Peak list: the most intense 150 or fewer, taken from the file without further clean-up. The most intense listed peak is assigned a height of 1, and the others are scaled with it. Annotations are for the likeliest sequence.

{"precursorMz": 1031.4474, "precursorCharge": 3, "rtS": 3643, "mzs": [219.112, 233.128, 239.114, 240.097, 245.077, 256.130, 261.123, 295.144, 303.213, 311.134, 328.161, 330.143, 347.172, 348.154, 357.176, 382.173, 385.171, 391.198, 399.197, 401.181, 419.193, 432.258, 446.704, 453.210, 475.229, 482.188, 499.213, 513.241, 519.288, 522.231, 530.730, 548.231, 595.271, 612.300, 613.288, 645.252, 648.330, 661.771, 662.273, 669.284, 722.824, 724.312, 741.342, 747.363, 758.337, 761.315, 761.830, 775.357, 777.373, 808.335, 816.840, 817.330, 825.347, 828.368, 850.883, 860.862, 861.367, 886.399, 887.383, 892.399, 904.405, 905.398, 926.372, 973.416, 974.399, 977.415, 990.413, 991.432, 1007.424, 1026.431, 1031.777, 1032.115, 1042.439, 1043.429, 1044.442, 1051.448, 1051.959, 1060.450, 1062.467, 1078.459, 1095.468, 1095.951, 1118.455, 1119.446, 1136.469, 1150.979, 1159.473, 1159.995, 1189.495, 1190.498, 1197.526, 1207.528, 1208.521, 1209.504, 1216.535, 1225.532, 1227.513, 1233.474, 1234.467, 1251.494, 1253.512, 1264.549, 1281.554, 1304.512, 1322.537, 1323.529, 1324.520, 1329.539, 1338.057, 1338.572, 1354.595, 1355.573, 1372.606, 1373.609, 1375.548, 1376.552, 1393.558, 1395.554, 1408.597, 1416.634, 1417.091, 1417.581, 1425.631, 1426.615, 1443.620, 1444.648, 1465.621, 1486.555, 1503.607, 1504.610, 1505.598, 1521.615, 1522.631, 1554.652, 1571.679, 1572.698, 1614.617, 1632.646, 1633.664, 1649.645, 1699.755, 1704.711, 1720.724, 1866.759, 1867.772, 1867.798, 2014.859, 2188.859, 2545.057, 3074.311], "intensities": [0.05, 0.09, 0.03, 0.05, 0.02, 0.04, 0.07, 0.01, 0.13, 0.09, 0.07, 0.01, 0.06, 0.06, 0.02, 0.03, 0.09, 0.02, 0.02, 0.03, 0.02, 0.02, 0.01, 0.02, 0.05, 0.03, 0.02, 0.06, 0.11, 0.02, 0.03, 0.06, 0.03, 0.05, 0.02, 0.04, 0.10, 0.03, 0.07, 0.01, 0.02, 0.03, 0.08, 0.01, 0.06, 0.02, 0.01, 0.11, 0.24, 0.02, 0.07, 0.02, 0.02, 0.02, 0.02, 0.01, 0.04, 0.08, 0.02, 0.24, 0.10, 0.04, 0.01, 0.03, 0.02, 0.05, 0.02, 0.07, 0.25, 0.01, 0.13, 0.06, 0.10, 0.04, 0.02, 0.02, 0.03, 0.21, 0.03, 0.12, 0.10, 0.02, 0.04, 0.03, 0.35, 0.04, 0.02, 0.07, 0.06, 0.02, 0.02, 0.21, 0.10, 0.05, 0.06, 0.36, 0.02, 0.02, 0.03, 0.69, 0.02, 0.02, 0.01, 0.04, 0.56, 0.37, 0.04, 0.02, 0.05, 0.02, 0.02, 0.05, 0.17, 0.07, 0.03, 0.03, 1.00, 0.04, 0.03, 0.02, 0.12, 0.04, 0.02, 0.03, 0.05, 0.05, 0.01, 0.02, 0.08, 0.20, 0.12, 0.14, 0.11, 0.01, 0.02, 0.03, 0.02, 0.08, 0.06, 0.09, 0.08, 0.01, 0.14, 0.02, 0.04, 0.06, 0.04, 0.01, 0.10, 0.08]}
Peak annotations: y(12) at 1393.558; y(10) at 1251.494; y(11) at 1322.537; y(11) iso1 at 1323.529; b(11) at 1225.532; y(9) at 1136.469; y(8) at 1007.424; y(6) at 777.373; y(7) at 892.399; b(11)-H2O at 1207.528; b(10)-H2O at 1060.450; y(13)-NH3 at 1504.610; b(12) at 1372.606; y(13) at 1521.615; y(15) at 1720.724; y(2) at 303.213; b(10) at 1078.459; y(4) at 519.288; b(7) at 775.357; y(13) iso1 at 1522.631; y(5) at 648.330; b(8) at 904.405; y(22) at 2545.057; y(18)-H2O++ at 1042.439; int(PSAE) at 385.171; a(2) at 233.128; y(14)-NH3 at 1632.646; y(13)-H2O at 1503.607; b(15) at 1699.755; b(8)-H2O at 886.399; b(6) at 662.273; b(9) at 991.432; b(12) iso1 at 1373.609; int(AQQ) at 328.161; b(2) at 261.123; y(14)-NH3++ at 816.840; b(5) at 548.231; b(3) at 348.154; y(16) at 1867.798; int(FAQ) at 347.172; b(7)-NH3 at 758.337; int(PSAENL) at 612.300; b(12)-NH3 at 1355.573; b(13) at 1443.620; int(FA) at 219.112; int(FAQQ) at 475.229; y(17) at 2014.859; y(9)-H2O at 1118.455; y(20)-NH3++ at 1150.979; b(6)-NH3 at 645.252; int(PSA) at 256.130; y(11)-H2O at 1304.512; y(10)-NH3 at 1234.467; y(11)++ at 661.771; b(9)-H2O at 973.416; int(SFF) at 382.173; b(13)-NH3 at 1426.615; y(12)-H2O at 1375.548; y(12)-H2O iso1 at 1376.552; b(4)-H2O at 401.181; int(PSAEN) at 499.213; int(SFFA) at 453.210; y(3) at 432.258; b(4) at 419.193; b(14) at 1571.679; b(13)-H2O at 1425.631; y(20)++ at 1159.473; a(4) at 391.198; b(12)-H2O at 1354.595; int(DE) at 245.077; y(18)++ at 1051.448; int(ENL) at 357.176; y(8)-NH3 at 990.413; y(10)-H2O at 1233.474; y(14)++ at 825.347; b(9)-NH3 at 974.399; y(13)++ at 761.315; y(22)-NH3++ at 1264.549; int(AQQA) at 399.197; b(8)-NH3 at 887.383; int(FF) at 295.144; a(7) at 747.363; y(7)++ at 446.704; b(14)-NH3 at 1554.652; y(15)++ at 860.862; b(3)-H2O at 330.143
Putative peptide: YPSAENLESSFFAQQAADEDDEESEKR (65%); or PYSAENLESSFFAQQAADEDDEESEKR (30%)
Precursor neutral mass: 3091.320 Da

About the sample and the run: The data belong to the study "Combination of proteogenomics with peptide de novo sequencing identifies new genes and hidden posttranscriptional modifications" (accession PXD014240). Biological source: Sordaria macrospora. Recorded for this sample: strain: R19027 (wild type); genotype: wild type; genome: PRJNA391581; material: mycelium; time: 7 days; medium: BMM liquid medium; method: trypsin digestion, pH 8. Digestion: trypsin.